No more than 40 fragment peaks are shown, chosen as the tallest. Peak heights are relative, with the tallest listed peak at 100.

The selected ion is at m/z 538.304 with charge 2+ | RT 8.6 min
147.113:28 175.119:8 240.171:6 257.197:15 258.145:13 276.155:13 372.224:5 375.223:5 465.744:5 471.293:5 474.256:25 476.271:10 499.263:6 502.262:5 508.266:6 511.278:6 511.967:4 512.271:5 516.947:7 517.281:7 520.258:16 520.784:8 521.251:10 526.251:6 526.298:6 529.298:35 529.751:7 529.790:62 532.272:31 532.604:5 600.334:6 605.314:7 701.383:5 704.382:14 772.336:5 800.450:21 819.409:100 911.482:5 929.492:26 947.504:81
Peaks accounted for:
| m/z | ion |
|---|---|
| 147.113 | y1 |
| 276.155 | y2 |
| 375.223 | y3 |
| 476.271 | y4 |
| 605.314 | y5 |
| 704.382 | y6 |
| 819.409 | y7 |
| 947.504 | y8 |
| 474.256 | y8++ |
| 257.197 | b2 |
| 372.224 | b3 |
| 471.293 | b4 |
| 600.334 | b5 |
| 701.383 | b6 |
| 800.450 | b7 |
| 929.492 | b8 |
| 258.145 | y2-H2O |
| 465.744 | y8-NH3++ |
| 240.171 | b2-NH3 |
| 911.482 | b8-H2O |
| 529.298 | precursor-H2O++ |
| 529.790 | precursor-NH3++ |
Suggested sequence: KKDVETVEK (confidence 99%)
Mods: none
Chemical formula: C46H82N12O17
Monoisotopic mass: 1074.5921 Da
Cleavages seen: 8 of 8
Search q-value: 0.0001
Source protein: WW domain protein (TGME49_306220, A0A125YQ80)
Species: Toxoplasma gondii
Order not shown by the fragments: none

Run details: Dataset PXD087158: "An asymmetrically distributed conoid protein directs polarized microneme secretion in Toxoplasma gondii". Source species: Toxoplasma gondii ME49. Biotinylated proteins enriched on streptavidin magnetic beads, separated by SDS-PAGE, in-gel reduced, alkylated and trypsin-digested; peptides analysed by LC-MS/MS on Orbitrap Astral and Orbitrap Eclipse. Recorded for this sample: extract: streptavidin enrichment of biotinylated proteins, in-gel tryptic digest. The sample was digested using trypsin.